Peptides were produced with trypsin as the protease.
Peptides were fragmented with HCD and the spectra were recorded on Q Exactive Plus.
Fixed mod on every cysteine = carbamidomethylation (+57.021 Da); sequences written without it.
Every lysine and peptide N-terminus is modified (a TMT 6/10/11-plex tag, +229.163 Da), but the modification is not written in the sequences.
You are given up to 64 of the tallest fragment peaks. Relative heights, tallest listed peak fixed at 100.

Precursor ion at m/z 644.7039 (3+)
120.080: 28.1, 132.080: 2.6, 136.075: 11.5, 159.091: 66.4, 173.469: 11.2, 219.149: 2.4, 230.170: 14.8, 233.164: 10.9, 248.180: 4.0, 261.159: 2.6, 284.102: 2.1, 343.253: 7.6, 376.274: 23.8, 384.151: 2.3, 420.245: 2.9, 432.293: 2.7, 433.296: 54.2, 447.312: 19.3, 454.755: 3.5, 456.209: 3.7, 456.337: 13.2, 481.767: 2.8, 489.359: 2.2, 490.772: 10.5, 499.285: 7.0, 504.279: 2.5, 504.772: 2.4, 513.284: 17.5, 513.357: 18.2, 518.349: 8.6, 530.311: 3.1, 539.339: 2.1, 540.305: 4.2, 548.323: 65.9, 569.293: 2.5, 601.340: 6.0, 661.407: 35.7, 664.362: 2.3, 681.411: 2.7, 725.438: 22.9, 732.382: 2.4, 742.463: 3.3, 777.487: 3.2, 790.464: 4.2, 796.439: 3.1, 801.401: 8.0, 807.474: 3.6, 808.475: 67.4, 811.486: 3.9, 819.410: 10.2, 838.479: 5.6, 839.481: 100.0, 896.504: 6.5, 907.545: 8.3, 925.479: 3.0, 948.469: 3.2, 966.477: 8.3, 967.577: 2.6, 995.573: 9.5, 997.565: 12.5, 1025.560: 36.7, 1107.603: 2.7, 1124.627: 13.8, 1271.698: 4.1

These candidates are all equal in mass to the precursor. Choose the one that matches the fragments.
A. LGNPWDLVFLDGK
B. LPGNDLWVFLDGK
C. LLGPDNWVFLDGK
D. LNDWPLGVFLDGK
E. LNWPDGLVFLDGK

C (LLGPDNWVFLDGK).

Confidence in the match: very strong
Labelled peaks:
ion	m/z
y1 +K	376.274
y2 +G	433.296
y3 +D	548.323
y4 +L	661.407
y5 +F	808.475
y6 +V	907.545
b1 +L	343.253
b2 +L	456.337
b3 +G	513.357
b5 +PD	725.438
b6 +N	839.481
b7 +W	1025.560
b8 +V	1124.627
b9 +F	1271.698
y3-18	530.311
y5-18	790.464
b8-17	1107.603
a6	811.486
a7	997.565
int FL-28	233.164
int FL	261.159
int GPDN	384.151
imm(F)	120.080
imm(W)	159.091
cleaved tag	230.170
Another precursor seems to contribute: LEEMSFPTEQLIEDYAAK, 4+, precursor 643.84. Ions: y2 447.312, y3 518.349, b3 601.340, y4 681.411, b4 732.382, y5 796.439, b5 819.410, y6 925.479, b6 966.477